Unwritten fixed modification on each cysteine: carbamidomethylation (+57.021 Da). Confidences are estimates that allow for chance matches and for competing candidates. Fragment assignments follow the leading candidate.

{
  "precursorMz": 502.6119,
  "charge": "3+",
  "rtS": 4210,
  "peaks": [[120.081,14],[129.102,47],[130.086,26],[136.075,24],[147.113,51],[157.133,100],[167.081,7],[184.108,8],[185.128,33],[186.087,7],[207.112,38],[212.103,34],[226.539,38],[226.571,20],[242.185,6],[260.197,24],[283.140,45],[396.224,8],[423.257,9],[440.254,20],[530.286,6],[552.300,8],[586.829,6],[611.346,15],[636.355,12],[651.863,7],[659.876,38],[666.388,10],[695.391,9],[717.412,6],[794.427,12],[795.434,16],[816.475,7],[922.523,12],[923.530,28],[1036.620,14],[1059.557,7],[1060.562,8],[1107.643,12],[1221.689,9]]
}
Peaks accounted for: y1 +K at 147.113, y2 +L at 260.197, y6 at 717.412, y7 +V at 816.475, y10 2+ +ENI at 586.829, y11 2+ +V at 636.355, y1-H2O at 129.102, y1-NH3 at 130.086, y2-H2O at 242.185, a2 at 207.112, F immonium at 120.081
Best match: SFVENIVKAEELK
Match confidence: 99%
PTMs: none
Mass error: +0.1 ppm
Share of listed intensity explained: 30%
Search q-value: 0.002
From protein: Alanine--tRNA ligase (alaS, A0AAE5XBR6)
Position in protein: 347-359
Protein's organism: Fervidobacterium changbaicum
Order not fixed by the main ion series: S1-F2, E4-I6, K8-E11
Likely interfering peptide: LAPNALKELEYLK (3+, m/z 501.29): b2 at 185.128, b4 at 396.224, y3 at 423.257, y4 at 552.300, y6 at 794.427, y7 at 922.523

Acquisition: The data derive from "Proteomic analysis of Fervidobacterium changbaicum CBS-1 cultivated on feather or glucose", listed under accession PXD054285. The biological material was derived from Fervidobacterium changbaicum. Conditions of this sample: strain: CBS-1; genome: CP026721. The digest was prepared with trypsin. Recorded on Orbitrap Exploris 480.